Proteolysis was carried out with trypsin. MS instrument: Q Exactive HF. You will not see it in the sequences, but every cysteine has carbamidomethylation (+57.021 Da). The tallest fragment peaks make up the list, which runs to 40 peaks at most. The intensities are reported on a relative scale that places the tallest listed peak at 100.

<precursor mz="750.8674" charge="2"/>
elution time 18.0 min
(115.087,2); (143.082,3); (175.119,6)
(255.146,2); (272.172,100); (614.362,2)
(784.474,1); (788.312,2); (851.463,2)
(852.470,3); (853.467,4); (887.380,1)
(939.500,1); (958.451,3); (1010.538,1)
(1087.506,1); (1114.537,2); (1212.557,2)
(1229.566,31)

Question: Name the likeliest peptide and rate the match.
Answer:
* AAESNDEAVKVDPR: very strong, 99%

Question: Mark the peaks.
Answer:
115.087,a2
143.082,b2
175.119,y1
255.146,y2-NH3
272.172,y2
614.362,y5
784.474,y7
788.312,b8
887.380,b9
1114.537,b11
1229.566,b12

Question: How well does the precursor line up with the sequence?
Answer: Theoretical m/z = 750.8681, thus error = -0.9 ppm.